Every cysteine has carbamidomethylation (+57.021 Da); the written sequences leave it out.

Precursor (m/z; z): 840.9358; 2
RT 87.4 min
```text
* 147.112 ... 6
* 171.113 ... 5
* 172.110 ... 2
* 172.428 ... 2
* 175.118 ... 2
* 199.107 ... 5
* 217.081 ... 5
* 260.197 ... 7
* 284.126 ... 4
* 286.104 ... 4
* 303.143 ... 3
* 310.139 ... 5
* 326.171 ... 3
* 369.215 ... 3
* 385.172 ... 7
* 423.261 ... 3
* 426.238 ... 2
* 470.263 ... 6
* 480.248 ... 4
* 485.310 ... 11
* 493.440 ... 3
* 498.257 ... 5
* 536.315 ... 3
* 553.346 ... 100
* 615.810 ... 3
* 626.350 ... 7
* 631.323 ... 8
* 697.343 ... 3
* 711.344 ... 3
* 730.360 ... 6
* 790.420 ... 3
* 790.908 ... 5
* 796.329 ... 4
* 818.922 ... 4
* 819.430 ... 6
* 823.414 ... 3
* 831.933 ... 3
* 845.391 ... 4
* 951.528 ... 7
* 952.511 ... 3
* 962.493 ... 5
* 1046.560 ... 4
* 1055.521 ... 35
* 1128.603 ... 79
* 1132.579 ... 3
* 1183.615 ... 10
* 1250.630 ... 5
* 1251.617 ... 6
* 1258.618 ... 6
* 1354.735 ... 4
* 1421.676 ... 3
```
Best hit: TPEGLKPLDCFYLK - secure
Modifications: only the fixed ones | Molecular formula: C78H121N17O22S | Monoisotopic mass: 1679.8593 Da | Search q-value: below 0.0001 | Protein match: Myelin regulatory factor (MYRF, Q9Y2G1) | Neutral mass: 1679.857 Da | Order not fixed by the main ion series: E3-G4, P7-L8, C10-F11
Identified fragments:
y1 147.11
a2 171.11
b2 199.11
y2 260.20
int(PEG) 284.13
b3-H2O 310.14
int(PLD) 326.17
b4 385.17
y3 423.26
a5 470.26
b5-H2O 480.25
b5 498.26
b6 626.35
b12^2+ 711.34
y5 730.36
y13^2+ 790.42
int(PLDCFY) 796.33
p-H2O^2+ 831.93
y6 845.39
b9 951.53
y8 1055.52
y9 1183.62
b11 1258.62
b12 1421.68

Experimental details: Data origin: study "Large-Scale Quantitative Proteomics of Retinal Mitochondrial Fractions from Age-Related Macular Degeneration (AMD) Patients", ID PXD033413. Species of origin: Homo sapiens. Sample conditions: material: retinal pigment epithelium, organelle-enriched fraction; clinical group: early AMD (Minnesota Grading System stage 2). Protease used: trypsin. Which instrument? Orbitrap Fusion Lumos.